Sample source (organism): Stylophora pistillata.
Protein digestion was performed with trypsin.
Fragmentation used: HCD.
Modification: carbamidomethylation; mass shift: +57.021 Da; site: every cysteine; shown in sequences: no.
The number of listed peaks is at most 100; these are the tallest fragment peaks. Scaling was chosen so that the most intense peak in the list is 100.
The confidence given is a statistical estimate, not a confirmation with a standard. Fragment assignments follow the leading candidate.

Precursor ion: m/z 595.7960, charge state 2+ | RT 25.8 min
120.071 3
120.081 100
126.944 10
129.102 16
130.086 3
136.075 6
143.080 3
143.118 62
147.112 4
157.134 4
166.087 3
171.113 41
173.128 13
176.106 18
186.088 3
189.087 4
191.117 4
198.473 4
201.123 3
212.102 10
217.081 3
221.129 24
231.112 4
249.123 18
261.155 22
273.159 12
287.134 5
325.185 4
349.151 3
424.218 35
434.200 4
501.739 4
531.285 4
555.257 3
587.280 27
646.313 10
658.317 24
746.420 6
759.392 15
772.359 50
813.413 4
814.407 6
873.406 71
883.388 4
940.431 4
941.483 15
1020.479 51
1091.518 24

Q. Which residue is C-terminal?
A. K = lysine.

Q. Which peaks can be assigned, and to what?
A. y1 = 147.112 | y3 = 261.155 | y4 = 424.218 | y5 = 587.280 | y6 = 658.317 | y7 = 772.359 | y8 = 873.406 | y9 = 1020.479 | y10 = 1091.518 | b2 = 171.113 | y1-H2O = 129.102 | y1-NH3 = 130.086 | y9-H2O++ = 501.739 | a2 = 143.118 | NA internal = 186.088 | FT-CO internal = 221.129 | FT-H2O internal = 231.112 | FT internal = 249.123 | TNA internal = 287.134 | NAY internal = 349.151 | AFTN internal = 434.200 | imm F = 120.081 | imm Y = 136.075

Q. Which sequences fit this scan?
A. VAFTNAYYGGK
Confidence in the match: 0.99

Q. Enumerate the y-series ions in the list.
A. y1, y3, y4, y5, y6, y7, y8, y9 and y10.

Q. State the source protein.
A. Thymus-specific serine protease (PRSS16, A0A2B4RXV5), residues 407 to 417.